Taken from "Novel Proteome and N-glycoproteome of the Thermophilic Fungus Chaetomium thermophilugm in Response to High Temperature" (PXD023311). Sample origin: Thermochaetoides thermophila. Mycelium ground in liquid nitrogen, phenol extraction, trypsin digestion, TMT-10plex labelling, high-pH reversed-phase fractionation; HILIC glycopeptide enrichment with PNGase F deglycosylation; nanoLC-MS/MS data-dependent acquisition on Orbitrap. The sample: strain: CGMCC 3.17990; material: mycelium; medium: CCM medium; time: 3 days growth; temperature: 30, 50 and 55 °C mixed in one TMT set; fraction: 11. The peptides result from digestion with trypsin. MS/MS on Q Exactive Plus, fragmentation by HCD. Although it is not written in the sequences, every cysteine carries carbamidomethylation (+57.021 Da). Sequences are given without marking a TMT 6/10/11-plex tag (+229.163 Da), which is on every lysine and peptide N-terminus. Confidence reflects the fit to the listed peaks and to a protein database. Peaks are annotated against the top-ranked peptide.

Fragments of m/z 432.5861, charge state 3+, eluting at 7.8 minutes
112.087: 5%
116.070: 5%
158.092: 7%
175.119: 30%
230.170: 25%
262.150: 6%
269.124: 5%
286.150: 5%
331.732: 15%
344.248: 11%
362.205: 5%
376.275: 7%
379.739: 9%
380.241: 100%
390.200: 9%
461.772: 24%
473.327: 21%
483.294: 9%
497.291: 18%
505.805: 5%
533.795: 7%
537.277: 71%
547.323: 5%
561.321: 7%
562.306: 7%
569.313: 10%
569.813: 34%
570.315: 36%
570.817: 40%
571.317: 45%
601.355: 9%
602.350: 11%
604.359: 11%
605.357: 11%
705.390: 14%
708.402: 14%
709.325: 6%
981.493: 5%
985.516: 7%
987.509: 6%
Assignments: 175.119 y1 | 537.277 y4 | 709.325 y6 | 380.241 b3²⁺ | 461.772 b4²⁺ | 497.291 b5²⁺ | 561.321 b6²⁺ | 158.092 y1-NH3 | 286.150 y2-NH3 | 112.087 imm R-NH3 | 230.170 intact tag
Candidates, best first: {"KGN(deam)YAQR": "near certain, 99%"}
Modifications: deamidation on N3 | Calculated monoisotopic mass: 1294.7399 Da | Precursor error: -2.7 ppm | Share of listed intensity explained: 44% | Cleavages seen: 5 of 6 | From protein: Histone H2A (CTHT_0048200, G0SAY1) | Location: 38-44 | Organism: Chaetomium thermophilum